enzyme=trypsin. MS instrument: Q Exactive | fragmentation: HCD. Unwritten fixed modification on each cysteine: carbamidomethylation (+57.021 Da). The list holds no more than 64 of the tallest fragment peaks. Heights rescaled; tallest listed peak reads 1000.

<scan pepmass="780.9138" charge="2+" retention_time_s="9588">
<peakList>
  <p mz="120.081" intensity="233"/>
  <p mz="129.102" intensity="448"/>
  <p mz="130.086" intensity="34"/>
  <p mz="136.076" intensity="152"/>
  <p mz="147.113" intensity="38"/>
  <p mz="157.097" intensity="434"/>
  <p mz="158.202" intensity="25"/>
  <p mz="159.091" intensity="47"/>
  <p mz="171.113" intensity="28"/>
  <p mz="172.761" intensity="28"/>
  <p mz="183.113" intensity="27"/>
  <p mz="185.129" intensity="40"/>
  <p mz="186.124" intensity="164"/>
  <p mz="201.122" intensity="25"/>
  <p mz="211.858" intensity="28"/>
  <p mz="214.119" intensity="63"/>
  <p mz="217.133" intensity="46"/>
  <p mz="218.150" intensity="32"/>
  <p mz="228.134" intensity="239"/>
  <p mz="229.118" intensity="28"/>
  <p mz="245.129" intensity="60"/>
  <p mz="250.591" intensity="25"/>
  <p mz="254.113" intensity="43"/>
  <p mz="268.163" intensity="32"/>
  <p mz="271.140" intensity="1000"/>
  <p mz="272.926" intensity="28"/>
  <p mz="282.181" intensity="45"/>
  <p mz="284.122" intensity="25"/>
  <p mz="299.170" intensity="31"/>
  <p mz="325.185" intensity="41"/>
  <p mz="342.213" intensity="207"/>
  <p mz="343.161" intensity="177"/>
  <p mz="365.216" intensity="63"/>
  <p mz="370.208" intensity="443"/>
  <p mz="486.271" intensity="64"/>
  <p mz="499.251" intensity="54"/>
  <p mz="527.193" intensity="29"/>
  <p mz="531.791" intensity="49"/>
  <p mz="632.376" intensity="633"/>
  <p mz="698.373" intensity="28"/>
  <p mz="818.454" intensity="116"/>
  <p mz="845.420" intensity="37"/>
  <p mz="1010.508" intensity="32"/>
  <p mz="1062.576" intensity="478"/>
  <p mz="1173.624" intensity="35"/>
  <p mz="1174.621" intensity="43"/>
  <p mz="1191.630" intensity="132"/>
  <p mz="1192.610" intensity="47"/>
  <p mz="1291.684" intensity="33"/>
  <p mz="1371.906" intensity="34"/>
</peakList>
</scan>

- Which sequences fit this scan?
  1. (carb)-INVEPFWPGLFAK (prob. 85%)

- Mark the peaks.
    120.081 imm. F
  129.102 a1
  130.086 y1-NH3
  147.113 y1
  157.097 b1
  159.091 imm. W
  171.113 internal GL
  186.124 internal NV-CO
  201.122 y2-NH3
  214.119 internal NV
  217.133 internal PF-CO
  218.150 y2
  229.118 internal VE
  245.129 internal PF
  254.113 b2-NH3
  268.163 internal PGL
  271.140 b2
  342.213 a3
  343.161 internal NVE
  365.216 y3
  370.208 b3
  486.271 internal PGLFA
  499.251 b4
  531.791 y9²⁺
  632.376 y6
  818.454 y7
  1062.576 y9

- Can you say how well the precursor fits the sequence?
  Since the calculated m/z is 780.9141, the error works out to -0.4 ppm.